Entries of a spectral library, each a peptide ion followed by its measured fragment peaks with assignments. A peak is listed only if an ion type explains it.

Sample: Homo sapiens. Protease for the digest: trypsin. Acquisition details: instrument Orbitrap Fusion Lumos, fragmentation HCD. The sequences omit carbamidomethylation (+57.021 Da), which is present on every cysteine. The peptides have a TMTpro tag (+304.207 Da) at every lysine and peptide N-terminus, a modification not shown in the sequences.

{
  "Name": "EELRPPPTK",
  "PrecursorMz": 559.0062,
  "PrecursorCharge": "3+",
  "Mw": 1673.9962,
  "Mz": [843.525, 416.745, 563.299, 746.472, 649.420, 373.739, 815.458, 556.858, 422.266, 832.484, 434.257, 305.214, 451.320, 325.213, 676.382, 456.758, 552.366, 535.304],
  "RelativeIntensity": [100, 75, 67, 61, 55, 51, 39, 38, 32, 30, 28, 22, 19, 16, 15, 13, 11, 11],
  "annotation": ["y5", "b4++", "b2", "y4", "y3", "y4++", "b4-NH3", "y7++", "y5++", "b4", "b1", "tag ion", "y1", "y3++", "b3", "b5-NH3++", "y2", "a2"]
}
Assignment confidence: very strong, 99%

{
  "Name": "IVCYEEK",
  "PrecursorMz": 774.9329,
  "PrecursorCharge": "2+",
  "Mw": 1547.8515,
  "Mz": [418.298, 1131.567, 451.320, 517.366, 1032.499, 305.214, 390.303, 580.362, 1098.546, 709.405, 969.503, 872.469, 677.397, 840.460, 812.464, 649.402, 941.503, 489.371, 1014.489, 1070.548, 562.352, 691.393, 136.075],
  "RelativeIntensity": [100, 68, 51, 50, 49, 47, 42, 33, 31, 29, 29, 28, 25, 17, 7, 6, 6, 4, 4, 4, 4, 4, 4],
  "annotation": ["b1", "y6", "y1", "b2", "y5", "tag ion", "a1", "y2", "b6", "y3", "b5", "y4", "b3", "b4", "a4", "a3", "a5", "a2", "y5-H2O", "a6", "y2-H2O", "y3-H2O", "imm Y"]
}
Assignment confidence: very strong, 99%

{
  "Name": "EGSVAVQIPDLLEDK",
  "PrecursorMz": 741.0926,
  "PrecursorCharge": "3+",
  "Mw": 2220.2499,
  "Mz": [748.415, 975.542, 677.378, 1133.635, 847.484, 695.389, 566.347, 451.320, 326.170, 213.086, 808.472, 578.311, 1088.623, 921.556, 228.134, 185.092, 567.321, 439.254, 560.300, 1036.583, 659.368, 819.486, 434.256, 947.550, 649.381],
  "RelativeIntensity": [100, 56, 53, 47, 44, 44, 34, 33, 30, 27, 22, 18, 16, 12, 11, 10, 9, 8, 8, 7, 6, 6, 5, 5, 4],
  "annotation": ["b5", "b7", "b4", "y7", "b6", "y3", "y2", "y1", "internal IPD", "internal PD", "y4", "b3", "b8", "y5", "internal VQ", "internal PD-CO", "y7++", "internal IPDL", "b3-H2O", "y6", "b4-H2O", "a6", "b1", "a7", "a4"]
}
Assignment confidence: very strong, 99%

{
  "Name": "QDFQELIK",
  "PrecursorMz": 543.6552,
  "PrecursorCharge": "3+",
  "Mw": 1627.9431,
  "Mz": [548.300, 451.320, 564.404, 952.469, 695.368, 120.081, 823.427, 433.273, 677.488, 806.530, 258.108, 667.373, 924.474, 1065.553, 305.214, 935.443, 276.134, 240.098, 215.139, 795.432, 531.274, 788.520, 282.706, 1037.558, 230.113, 405.278, 458.793, 1048.527, 917.564, 243.134],
  "RelativeIntensity": [100, 90, 63, 48, 47, 47, 26, 19, 17, 11, 8, 8, 7, 7, 6, 4, 4, 4, 3, 3, 3, 2, 2, 2, 1, 1, 1, 1, 1, 1],
  "annotation": ["b2", "y1", "y2", "b5", "b3", "imm F", "b4", "b1", "y3", "y4", "internal QE", "a3", "a5", "b6", "tag ion", "b5-NH3", "internal FQ", "internal QE-H2O", "internal EL-CO", "a4", "b2-NH3", "y4-H2O", "y2++", "a6", "internal QE-CO", "a1", "y5-H2O++", "b6-NH3", "y5-NH3", "internal EL"]
}
Assignment confidence: very strong, 99%

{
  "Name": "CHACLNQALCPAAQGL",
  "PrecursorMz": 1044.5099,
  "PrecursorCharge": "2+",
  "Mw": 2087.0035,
  "Mz": [630.301, 1259.594, 1372.678, 686.843, 556.309, 1188.557, 1060.498, 329.128, 368.193, 833.371, 673.341, 946.456, 602.304, 621.788, 766.858, 240.134, 1532.709, 299.171, 400.165, 1504.713, 716.339, 169.097, 317.182, 1344.684, 678.330, 465.245, 141.102, 1160.562, 1231.599, 805.377, 918.461, 758.346, 200.103, 371.192, 1355.656, 300.155, 258.091, 574.310, 425.214, 388.219, 850.903, 645.345, 621.295],
  "RelativeIntensity": [100, 43, 34, 34, 34, 32, 22, 22, 20, 19, 19, 18, 17, 17, 16, 14, 13, 12, 12, 8, 7, 7, 7, 7, 7, 6, 6, 6, 6, 6, 5, 5, 5, 5, 4, 4, 4, 4, 4, 4, 4, 3, 3],
  "annotation": ["b8++", "b8", "b9", "b9++", "y6", "b7", "b6", "internal CPA", "internal PAAQ", "b4", "b3", "b5", "b2", "b8-NH3++", "b10++", "internal PAA", "b10", "y3-H2O", "internal CPAA", "a10", "y7", "internal PA", "y3", "a9", "b9-NH3++", "b1", "internal PA-CO", "a7", "a8", "a4", "a5", "b10-NH3++", "internal QA", "y4-NH3", "b9-NH3", "y3-NH3", "internal CP", "a2", "internal PAAQG", "y4", "b12++", "a3", "b8-H2O++"]
}
Assignment confidence: very strong, 99%